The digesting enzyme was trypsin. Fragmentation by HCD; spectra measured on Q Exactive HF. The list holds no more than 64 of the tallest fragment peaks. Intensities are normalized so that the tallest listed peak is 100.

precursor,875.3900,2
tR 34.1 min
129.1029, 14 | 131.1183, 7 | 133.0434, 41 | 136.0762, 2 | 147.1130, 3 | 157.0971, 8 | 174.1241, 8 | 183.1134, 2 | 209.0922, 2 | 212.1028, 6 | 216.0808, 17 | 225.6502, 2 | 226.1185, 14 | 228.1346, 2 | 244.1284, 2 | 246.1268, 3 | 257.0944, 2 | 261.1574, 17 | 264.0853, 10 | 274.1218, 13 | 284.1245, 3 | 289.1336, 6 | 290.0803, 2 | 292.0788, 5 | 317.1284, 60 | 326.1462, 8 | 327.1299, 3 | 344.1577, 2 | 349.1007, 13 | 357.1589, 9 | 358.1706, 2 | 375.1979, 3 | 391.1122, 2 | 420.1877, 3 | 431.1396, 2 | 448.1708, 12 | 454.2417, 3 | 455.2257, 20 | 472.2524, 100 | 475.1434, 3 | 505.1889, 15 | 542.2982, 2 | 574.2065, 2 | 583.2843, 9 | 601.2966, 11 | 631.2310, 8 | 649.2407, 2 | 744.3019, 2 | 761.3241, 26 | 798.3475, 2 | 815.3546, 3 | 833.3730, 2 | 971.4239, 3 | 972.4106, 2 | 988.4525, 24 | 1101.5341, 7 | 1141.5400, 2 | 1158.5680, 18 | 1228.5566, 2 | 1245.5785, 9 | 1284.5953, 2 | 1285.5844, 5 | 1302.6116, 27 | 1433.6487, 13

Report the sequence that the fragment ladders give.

Given a precursor m/z of 875.3900 and a charge of 2+, the neutral mass equals 1748.765 Da.

y series (read from the C-terminus; start 19.018, water plus a proton):
y1 147.1130: +128.0952 = K
y2 261.1574: +114.0444 = N
y3 375.1979: +114.0405 = N
y4 472.2524: +97.0545 = P
y5 601.2966: +129.0442 = E
y6 761.3241: +160.0275 = C(+57.02)
y8 988.4525: +227.1284 = a gap that may be A + R, or L/I + N, or Q + V (this step gives no order)
y9 1101.5341: +113.0816 = L/I
y10 1158.5680: +57.0339 = G
y12 1302.6116: +144.0436 = a gap that may be G + S (this step gives no order)
y13 1433.6487: +131.0371 = M
The whole peptide (MH+) lies 316.12 above the last y ion, matching a gap that may be C(+57.02) + R (this step gives no order)

b ladder as read from the N-terminus, with a proton (1.007) as the base:
b? 157.0971: +156.0898 = a gap that may be R, or G + V (this step gives no order)
b? 317.1284: +160.0313 = C(+57.02)
b? 448.1708: +131.0424 = M
b? 505.1889: +57.0181 = G
b? 649.2407: +144.0518 = a gap that may be G + S (this step gives no order)

The complement of y 1158.5680 lies 87.02 from b 505.1889: S

Putting the steps together: <gap 156.0898>C(+57.02)MGSGL<gap 227.1284>C(+57.02)EPNNK. This is not a full sequence. Mass does not tell L from I, so L stands for either.

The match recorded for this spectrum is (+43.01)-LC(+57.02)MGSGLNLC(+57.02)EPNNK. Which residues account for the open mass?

- (+43.01)-L: calculated 156.090, observed 156.0898
- NL: calculated 227.127, observed 227.1284
The peptide's calculated mass is 1748.764 Da.

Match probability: 0.90
Fragment ions:
- 472.2524: y4
- 317.1284: b2
- 133.0434: imm. C(cam)
- 1302.6116: y12
- 761.3241: y6
- 988.4525: y8
- 455.2257: y4-NH3
- 1158.5680: y10
- 261.1574: y2
- 505.1889: b4
- 129.1029: a1
- 274.1218: LC(+57.02) internal
- 349.1007: C(+57.02)MG internal
- 1433.6487: y13
- 448.1708: b3
- 601.2966: y5
- 264.0853: C(+57.02)M-CO internal
- 583.2843: y5-H2O
- 1245.5785: y11
- 326.1462: PNN internal
- 157.0971: b1
- 631.2310: b6-H2O
- 1101.5341: y9
- 212.1028: PN internal
- 289.1336: a2
- 292.0788: C(+57.02)M internal
- 1285.5844: y12-NH3
- 971.4239: y8-NH3
- 147.1130: y1
- 246.1268: LC(+57.02)-CO internal
- 454.2417: y4-H2O
- 375.1979: y3
- 358.1706: y3-NH3
- 290.0803: C(+57.02)E internal
- 228.1346: LN internal
- 574.2065: b5-H2O
- 1284.5953: y12-H2O
- 1141.5400: y10-NH3
- 1228.5566: y11-NH3
- 244.1284: y2-NH3
- 649.2407: b6